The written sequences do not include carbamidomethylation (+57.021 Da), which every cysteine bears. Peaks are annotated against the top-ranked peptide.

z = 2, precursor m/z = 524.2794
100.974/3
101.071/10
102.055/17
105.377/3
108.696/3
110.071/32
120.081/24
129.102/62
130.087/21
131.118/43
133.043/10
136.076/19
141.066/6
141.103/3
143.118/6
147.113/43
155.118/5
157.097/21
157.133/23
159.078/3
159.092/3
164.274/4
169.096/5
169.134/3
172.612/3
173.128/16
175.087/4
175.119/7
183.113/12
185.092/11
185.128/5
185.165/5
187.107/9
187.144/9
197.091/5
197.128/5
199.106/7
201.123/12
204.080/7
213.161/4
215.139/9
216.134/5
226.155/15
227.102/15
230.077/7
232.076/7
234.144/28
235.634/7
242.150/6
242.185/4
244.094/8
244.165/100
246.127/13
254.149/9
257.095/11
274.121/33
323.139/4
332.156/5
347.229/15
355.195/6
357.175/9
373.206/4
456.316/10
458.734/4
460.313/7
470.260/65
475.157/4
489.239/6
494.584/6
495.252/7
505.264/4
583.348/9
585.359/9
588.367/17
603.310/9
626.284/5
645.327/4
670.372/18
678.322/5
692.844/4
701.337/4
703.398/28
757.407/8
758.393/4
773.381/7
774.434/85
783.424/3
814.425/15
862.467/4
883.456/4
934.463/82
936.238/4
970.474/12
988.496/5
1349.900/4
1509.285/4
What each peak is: 129.102 = y1-H2O, 130.087 = y1-NH3, 133.043 = Imm-C(cam), 147.113 = y1, 216.134 = y2-H2O, 234.144 = y2, 242.150 = int(GAL), 244.094 = int(ADG), 246.127 = a2, 274.121 = b2, 347.229 = y3, 357.175 = int(DGAL), 458.734 = y9-H2O 2+, 460.313 = y4, 588.367 = y6, 703.398 = y7, 757.407 = y8-NH3, 774.434 = y8, 934.463 = y9
Peptide: ICADGALLSK
How sure: 0.99
Explained intensity: 38%

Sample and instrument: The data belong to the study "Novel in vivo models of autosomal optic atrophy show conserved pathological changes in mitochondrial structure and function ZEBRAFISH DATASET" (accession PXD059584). Source organism: Danio rerio. Sample details: material: larval heads. Protease used: trypsin. The measurements were made on Q Exactive. Multiply charged fragments may be listed at their singly charged m/z, since the data were charge-deconvoluted.